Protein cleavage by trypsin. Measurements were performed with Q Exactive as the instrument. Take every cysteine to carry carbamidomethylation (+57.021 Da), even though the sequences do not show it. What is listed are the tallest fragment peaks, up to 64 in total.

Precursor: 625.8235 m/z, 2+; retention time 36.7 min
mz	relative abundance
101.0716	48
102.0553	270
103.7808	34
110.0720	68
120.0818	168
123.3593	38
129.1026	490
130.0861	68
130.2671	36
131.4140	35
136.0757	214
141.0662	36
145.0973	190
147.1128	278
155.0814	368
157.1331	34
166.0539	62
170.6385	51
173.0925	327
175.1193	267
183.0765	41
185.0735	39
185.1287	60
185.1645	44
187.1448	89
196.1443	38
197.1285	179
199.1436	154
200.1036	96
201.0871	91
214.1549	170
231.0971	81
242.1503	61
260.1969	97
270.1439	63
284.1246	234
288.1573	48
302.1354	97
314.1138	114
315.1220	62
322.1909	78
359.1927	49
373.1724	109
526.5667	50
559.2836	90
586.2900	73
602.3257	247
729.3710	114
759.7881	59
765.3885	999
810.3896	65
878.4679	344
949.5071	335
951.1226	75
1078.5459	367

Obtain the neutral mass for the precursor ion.
Evaluating 2 × (m/z − 1.00728) gives 1249.632 Da.

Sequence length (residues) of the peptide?
The peptide has 11 residues.

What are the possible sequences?
ATEALYNEALR
Estimated confidence: 99%

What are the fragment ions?
102.0553 Imm-E, 136.0757 Imm-Y, 145.0973 a2, 155.0814 b2-H2O, 157.1331 internal-AL-CO, 173.0925 b2, 175.1193 y1, 183.0765 internal-EA-H2O, 185.1287 internal-AL, 201.0871 internal-EA, 231.0971 internal-TE, 284.1246 b3-H2O, 302.1354 b3, 373.1724 b4, 602.3257 y5, 765.3885 y6, 878.4679 y7, 949.5071 y8, 1078.5459 y9

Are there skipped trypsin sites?
No missed sites.

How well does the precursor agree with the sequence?
m/z calculated: 625.8224. Resulting error: +1.7 ppm.

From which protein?
Lipoprotein (TPE_0940, S6A3C4, Treponema pedis), residues 133 to 143.

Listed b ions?
b2, b3 and b4.